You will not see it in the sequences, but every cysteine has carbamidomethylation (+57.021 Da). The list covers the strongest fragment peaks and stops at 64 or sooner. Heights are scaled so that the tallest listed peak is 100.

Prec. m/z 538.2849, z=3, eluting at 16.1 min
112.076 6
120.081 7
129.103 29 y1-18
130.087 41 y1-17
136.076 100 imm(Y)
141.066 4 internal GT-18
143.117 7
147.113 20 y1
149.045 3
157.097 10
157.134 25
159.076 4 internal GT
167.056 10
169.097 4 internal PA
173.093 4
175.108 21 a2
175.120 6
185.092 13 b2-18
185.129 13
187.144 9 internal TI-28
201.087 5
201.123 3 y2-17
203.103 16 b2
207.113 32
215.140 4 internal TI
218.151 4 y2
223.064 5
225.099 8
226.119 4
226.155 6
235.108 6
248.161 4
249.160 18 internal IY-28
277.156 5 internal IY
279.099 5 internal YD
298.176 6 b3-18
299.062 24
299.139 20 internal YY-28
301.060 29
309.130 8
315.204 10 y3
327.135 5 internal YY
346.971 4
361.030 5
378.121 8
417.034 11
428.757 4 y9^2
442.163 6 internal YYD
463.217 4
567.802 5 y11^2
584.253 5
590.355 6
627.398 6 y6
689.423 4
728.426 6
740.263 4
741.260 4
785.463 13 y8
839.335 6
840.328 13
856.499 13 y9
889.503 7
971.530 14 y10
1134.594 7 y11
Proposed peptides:
#1 TTIYYDAGTGRVPAK: 99%
Mods: none | Mass error: +4.5 ppm | Protein: Uncharacterized protein (NITMOv2_4307, A0A0K2GI88) | Position in protein: 106-120 | Order taken from the database: I3-Y4, G8-T9, G10-V12

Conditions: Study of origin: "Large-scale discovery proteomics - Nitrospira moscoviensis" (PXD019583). Sample origin: Nitrospira moscoviensis. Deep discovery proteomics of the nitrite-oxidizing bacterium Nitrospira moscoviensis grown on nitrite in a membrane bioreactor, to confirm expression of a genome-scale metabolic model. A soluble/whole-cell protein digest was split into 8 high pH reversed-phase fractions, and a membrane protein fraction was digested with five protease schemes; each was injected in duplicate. Recorded for this sample: strain: M-1; genome: NZ_CP011801.1; material: cells; medium: NOB mineral salts medium with nitrite; setting: membrane bioreactor, steady state; extract: membrane protein fraction (DDM solubilised). The peptides result from digestion with trypsin. Data acquired on Q Exactive.